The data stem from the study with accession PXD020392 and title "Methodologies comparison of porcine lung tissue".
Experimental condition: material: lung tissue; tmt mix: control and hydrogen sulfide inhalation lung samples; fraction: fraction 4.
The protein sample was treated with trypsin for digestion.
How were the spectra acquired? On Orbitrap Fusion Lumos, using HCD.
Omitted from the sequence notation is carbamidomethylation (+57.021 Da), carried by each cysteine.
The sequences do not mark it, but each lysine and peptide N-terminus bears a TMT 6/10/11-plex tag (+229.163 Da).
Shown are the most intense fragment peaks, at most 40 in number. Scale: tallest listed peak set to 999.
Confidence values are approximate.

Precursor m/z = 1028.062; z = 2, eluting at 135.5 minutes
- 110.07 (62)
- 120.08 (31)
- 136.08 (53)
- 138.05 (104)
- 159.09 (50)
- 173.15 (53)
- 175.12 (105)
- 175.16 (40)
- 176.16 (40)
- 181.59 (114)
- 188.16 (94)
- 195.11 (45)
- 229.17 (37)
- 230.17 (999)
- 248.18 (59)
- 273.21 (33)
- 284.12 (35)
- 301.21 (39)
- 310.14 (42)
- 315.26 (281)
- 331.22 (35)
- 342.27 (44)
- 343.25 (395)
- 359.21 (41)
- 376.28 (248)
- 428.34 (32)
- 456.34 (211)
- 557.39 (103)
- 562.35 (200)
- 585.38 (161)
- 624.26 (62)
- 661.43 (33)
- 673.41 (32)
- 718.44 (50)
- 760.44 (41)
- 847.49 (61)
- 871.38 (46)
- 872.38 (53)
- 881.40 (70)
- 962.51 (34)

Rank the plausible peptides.
ILEPPEGQDEGVWK
Probability: 99%

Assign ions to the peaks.
W immonium (159.09), internal PP (195.11), whole tag (230.17), internal PEG (284.12), a1 (315.26), b1 (343.25), y1 (376.28), a2 (428.34), b2 (456.34), a3 (557.39), y2 (562.35), b3 (585.38), internal PPEGQD (624.26), y3 (661.43), y4 (718.44), y5 (847.49), y6 (962.51)

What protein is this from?
MOB-like protein phocein (MOB4, A0A0B8S048), residues 57 to 70.

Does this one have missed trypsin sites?
Missed cleavages: none.

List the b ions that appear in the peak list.
b1, b2 and b3.

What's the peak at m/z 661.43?
For m/z 661.43, the assignment is y3: the last 3 residues (VWK), charge 1+.